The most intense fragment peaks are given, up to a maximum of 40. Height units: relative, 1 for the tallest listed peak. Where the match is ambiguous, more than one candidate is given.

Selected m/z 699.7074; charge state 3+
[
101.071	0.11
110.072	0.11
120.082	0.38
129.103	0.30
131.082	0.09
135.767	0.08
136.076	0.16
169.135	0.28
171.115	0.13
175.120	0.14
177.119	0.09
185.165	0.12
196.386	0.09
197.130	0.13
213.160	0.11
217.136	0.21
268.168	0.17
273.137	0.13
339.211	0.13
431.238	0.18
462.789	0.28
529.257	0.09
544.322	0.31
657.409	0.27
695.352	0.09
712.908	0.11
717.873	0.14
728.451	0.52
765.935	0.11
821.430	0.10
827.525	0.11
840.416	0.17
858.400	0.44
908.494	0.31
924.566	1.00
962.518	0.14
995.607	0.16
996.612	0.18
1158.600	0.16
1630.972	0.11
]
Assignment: VSGDGLSGANPFAPVAIINAAR - 0.90
Chemical formula: C92H149N27O29; Precursor error: -0.5 ppm; Explained intensity: 61%; Bonds covered: 11 of 21; Source protein: Formate dehydrogenase subunit beta (SAMN02745219_00997, A0A1M6DTW8); Location: 51-72; Neutral mass: 2096.100 Da; Order not fixed by the main ion series: V1-L6, S7-G8, A9-N10, P11-F12, N19-A21
Fragment ions: y9 924.566 | y7 728.451 | b10 858.400 | imm F 120.082 | y5 544.322 | int. PV-CO 169.135 | y9 2+ 462.789 | y6 657.409 | y10 isotope 996.612 | y4 431.238 | int. APV 268.168 | y10 995.607 | y1 175.120 | int. PV 197.130 | int. GL 171.115 | y8 827.525 | y14 2+ 712.908 | b6 529.257

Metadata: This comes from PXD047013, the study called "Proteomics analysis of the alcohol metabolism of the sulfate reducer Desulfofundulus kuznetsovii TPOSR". Biological source: Desulfofundulus sp. TPOSR. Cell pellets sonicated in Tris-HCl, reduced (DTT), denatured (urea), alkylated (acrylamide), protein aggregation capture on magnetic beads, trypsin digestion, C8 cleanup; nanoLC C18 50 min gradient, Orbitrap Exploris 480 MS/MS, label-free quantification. The sample: strain: TPOSR (DSM 110707); genome: GCF_011393055.1; material: cells; treatment: lactate (20 mM) as electron donor; time: mid-exponential phase. Proteins were proteolysed with trypsin. Spectra from Orbitrap Exploris 480, fragmentation method HCD.